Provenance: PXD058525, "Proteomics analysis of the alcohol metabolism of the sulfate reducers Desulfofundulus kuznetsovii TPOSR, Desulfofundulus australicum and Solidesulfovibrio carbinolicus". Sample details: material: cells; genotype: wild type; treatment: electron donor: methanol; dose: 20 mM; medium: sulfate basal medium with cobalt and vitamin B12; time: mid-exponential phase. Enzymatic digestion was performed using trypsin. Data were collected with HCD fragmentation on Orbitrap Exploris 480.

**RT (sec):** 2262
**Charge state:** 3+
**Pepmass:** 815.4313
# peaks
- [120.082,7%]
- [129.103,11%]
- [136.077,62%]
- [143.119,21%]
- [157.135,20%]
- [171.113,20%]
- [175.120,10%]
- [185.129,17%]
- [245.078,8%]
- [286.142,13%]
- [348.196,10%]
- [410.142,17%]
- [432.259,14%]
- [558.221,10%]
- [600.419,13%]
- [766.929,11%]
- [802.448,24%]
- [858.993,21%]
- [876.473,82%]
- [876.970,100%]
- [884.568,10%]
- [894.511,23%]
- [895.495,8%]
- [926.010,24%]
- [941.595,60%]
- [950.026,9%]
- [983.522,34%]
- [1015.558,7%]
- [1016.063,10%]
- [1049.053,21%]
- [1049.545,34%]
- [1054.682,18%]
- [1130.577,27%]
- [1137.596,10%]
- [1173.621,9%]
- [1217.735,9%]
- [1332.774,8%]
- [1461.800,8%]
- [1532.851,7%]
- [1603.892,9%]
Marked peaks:
m/z 600.419: y5
m/z 884.568: y8
m/z 941.595: y9
m/z 1054.682: y10
m/z 1217.735: y11
m/z 1332.774: y12
m/z 1461.800: y13
m/z 1532.851: y14
m/z 766.929: y14(2+)
m/z 1603.892: y15
m/z 802.448: y15(2+)
m/z 858.993: y16(2+)
m/z 894.511: y17(2+)
m/z 1015.558: y19(2+)
m/z 1137.596: y21(2+)
m/z 171.113: b2
m/z 286.142: b3
m/z 129.103: y1-18
m/z 950.026: y18-17(2+)
m/z 143.119: a2
m/z 157.135: internal AL-28
m/z 185.129: internal AL
m/z 245.078: internal DE
m/z 136.077: Imm-Y
m/z 1016.063: y19(2+) iso1
Possible identities:
1) VADENQALAAEDYIGGNIALLRK	0.99
Elemental formula: C106H174N30O36
Theoretical neutral mass: 2443.2707 Da
Precursor error: +0.6 ppm
Intensity explained: 51%
Bonds covered: 14 of 22
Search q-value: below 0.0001
From protein: Tyrosine--tRNA ligase (tyrS, A0A4P6HU74)